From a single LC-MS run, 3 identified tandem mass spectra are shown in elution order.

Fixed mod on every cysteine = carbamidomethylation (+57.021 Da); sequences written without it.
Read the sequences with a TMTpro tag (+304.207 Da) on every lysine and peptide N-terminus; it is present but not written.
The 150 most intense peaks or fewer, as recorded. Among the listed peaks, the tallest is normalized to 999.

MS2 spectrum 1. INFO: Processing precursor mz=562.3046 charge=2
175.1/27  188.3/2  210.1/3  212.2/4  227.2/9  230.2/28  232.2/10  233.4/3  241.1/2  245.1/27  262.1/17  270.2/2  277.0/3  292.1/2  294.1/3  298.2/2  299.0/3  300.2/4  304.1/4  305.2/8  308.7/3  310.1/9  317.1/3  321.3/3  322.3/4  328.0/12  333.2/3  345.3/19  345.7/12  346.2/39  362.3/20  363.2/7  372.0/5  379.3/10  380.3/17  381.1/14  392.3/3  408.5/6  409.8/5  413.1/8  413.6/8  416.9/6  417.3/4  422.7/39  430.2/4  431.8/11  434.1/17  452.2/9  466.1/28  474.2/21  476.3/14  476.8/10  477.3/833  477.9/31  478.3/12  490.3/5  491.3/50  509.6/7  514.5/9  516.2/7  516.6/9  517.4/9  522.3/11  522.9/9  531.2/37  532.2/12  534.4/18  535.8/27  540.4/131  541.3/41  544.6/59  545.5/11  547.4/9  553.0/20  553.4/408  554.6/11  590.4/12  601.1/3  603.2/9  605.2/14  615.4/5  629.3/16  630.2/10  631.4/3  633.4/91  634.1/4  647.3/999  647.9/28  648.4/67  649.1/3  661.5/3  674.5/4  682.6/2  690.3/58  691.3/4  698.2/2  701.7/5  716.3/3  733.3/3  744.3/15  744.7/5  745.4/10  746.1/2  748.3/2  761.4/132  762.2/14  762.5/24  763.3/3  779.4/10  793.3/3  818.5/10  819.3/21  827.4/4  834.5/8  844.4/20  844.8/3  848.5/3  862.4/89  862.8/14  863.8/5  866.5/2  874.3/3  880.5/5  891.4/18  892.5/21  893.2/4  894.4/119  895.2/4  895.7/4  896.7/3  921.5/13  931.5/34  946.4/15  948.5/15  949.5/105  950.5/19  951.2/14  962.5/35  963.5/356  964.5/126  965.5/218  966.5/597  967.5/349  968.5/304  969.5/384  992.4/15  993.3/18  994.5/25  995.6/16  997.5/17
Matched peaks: y1 = 175.1, y2-NH3 = 245.1, y3-NH3 = 346.2, b1 = 362.3, y5-NH3 = 474.2, b2 = 477.3, y5 = 491.3, precursor-H2O²⁺ = 553.4, b4 = 633.4, y7 = 647.3, b5 = 690.3, b5+i = 691.3, b6 = 761.4, b7-H2O = 844.4, b7 = 862.4, b8-H2O = 931.5, b8 = 949.5, b8+i = 950.5
Interpretation: GDGVGATSR
Confidence: confident
Elemental formula: C39[13C]7H79N13[15N]2O17; Bonds covered: 7 of 8

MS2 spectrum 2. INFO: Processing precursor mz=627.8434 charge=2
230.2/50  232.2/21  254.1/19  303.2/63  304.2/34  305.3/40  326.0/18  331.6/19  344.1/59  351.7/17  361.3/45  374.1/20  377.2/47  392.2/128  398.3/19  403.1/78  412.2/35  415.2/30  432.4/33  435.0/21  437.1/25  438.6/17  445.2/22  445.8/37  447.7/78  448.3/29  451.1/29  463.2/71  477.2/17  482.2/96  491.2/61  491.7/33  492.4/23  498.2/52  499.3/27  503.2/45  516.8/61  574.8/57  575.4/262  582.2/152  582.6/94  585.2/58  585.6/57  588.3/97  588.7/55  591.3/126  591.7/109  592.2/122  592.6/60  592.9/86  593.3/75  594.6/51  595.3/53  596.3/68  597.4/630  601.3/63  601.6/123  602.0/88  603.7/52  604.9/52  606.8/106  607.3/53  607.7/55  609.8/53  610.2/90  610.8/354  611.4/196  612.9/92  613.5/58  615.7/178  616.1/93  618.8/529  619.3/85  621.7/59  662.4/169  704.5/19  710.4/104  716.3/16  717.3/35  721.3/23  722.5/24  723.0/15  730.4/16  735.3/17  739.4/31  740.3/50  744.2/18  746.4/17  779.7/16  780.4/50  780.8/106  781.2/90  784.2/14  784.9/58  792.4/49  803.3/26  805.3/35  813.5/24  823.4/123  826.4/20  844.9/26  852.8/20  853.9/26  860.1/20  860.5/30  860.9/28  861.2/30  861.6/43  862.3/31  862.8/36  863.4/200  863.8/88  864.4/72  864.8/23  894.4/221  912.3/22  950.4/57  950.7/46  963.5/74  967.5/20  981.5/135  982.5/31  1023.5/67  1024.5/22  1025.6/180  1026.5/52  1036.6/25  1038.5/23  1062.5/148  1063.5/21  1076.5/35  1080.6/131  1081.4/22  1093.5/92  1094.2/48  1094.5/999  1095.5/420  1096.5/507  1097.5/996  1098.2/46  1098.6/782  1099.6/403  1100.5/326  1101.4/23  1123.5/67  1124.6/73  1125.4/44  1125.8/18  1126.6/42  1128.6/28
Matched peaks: y3-NH3 = 344.1, y3 = 361.3, b1 = 392.2, y4-NH3 = 415.2, b2-H2O = 445.2, b2 = 463.2, a3 = 595.3, precursor-H2O²⁺ = 618.8, b4 = 710.4, y7 = 792.4, b5 = 823.4, y8 = 863.4, b6 = 894.4, b7-H2O = 963.5, b7 = 981.5, b7+i = 982.5, b8-H2O = 1062.5, b8-H2O+i = 1063.5, b8 = 1080.6, b8+i = 1081.4
Interpretation: SACSLASVR
Confidence: probable
Elemental formula: C45[13C]7H92N14[15N]2O17S; Bonds covered: 7 of 8

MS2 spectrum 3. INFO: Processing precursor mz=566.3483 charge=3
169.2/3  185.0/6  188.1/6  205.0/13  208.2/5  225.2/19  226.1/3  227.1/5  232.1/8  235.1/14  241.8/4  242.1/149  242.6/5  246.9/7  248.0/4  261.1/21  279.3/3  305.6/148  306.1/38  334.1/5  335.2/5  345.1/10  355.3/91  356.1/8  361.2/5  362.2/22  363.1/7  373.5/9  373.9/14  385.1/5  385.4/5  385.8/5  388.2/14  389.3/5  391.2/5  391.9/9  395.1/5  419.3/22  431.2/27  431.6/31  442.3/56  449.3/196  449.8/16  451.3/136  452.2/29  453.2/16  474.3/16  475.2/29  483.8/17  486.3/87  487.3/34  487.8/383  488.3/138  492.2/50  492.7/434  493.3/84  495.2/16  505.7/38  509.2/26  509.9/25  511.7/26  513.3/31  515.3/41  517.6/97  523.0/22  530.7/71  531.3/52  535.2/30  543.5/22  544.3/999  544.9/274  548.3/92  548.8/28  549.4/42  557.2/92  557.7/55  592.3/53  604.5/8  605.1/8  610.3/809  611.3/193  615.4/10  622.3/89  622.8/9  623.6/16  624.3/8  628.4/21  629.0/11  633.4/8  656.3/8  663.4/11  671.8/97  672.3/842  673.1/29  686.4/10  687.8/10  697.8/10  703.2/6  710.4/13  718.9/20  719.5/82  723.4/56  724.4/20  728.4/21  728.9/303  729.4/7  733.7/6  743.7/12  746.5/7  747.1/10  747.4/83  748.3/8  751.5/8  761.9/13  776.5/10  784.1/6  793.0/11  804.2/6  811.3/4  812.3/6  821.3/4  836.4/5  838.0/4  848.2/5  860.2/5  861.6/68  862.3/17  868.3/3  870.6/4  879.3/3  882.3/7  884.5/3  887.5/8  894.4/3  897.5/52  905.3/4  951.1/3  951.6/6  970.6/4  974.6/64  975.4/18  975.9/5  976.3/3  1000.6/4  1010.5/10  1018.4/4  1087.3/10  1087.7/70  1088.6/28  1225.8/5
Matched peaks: y6²⁺ = 305.6, y7²⁺ = 362.2, y4 = 442.3, b7²⁺ = 487.8, y5 = 513.3, b8²⁺ = 544.3, a3 = 548.3, y6 = 610.3, y6+i = 611.3, b10²⁺ = 628.4, y7 = 723.4, y7+i = 724.4, b5-H2O = 728.4, b6 = 861.6, b7 = 974.6, b7+i = 975.4, b8 = 1087.7, b8+i = 1088.6
Interpretation: IASGLDLLPAGPLR
Confidence: probable
Elemental formula: C71[13C]7H134N18[15N]2O21; Bonds covered: 5 of 13

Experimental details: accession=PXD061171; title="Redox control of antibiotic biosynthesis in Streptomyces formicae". Sample: Streptomyces formicae. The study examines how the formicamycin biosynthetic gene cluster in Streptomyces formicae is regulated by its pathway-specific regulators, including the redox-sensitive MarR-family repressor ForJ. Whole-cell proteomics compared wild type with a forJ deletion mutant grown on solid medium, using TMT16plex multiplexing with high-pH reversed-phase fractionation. The sample: material: whole-cell biomass; medium: SFM agar; time: 5 days growth. Proteolysis: trypsin. Instrument: Orbitrap Eclipse (fragmentation by CID). Low-resolution MS/MS; allow 0.5 m/z on fragment masses.